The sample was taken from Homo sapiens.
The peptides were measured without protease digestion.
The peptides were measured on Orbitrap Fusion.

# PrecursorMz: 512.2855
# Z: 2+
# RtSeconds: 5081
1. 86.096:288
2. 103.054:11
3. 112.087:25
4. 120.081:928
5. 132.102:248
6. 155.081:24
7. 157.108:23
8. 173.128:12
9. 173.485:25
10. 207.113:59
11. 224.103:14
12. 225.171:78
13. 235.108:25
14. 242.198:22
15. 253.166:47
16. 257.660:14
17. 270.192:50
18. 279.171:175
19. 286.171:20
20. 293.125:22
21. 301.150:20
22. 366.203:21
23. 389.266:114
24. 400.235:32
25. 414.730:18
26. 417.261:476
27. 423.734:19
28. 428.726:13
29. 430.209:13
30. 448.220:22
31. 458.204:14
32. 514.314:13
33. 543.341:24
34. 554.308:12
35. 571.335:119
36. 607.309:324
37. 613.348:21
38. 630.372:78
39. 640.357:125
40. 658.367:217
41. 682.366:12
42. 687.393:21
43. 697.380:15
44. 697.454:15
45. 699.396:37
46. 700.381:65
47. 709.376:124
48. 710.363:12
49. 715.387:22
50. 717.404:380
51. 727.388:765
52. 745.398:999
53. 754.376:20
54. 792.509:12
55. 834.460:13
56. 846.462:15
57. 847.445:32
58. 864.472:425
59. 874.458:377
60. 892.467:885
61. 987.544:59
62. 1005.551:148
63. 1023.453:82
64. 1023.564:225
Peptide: RLFPGSSFL
Conf.: 0.99
Theoretical neutral mass: 1022.5549 Da; Precursor mass error: +1.5 ppm; Share of listed intensity explained: 88%; Cleavages seen: 7 of 8; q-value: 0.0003; Protein: Cyclic AMP-responsive element-binding protein 3-like protein 1 (CREB3L1, Q96BA8); Position in protein: 12-20; Organism: Homo sapiens
What each peak is:
- imm L/I, 86.096
- imm R-NH3, 112.087
- imm F, 120.081
- y1, 132.102
- PG internal, 155.081
- SF-CO internal, 207.113
- SF internal, 235.108
- a2, 242.198
- b2-NH3, 253.166
- b4++, 257.660
- b2, 270.192
- y2, 279.171
- b5++, 286.171
- y3, 366.203
- a3, 389.266
- b3-NH3, 400.235
- b3, 417.261
- b4, 514.314
- a5, 543.341
- b5-NH3, 554.308
- b5, 571.335
- y6, 607.309
- a6, 630.372
- b6-H2O, 640.357
- b6, 658.367
- a7, 717.404
- b7-H2O, 727.388
- b7, 745.398
- y7, 754.376
- a8, 864.472
- b8-H2O, 874.458
- b8, 892.467
- precursor, 1023.564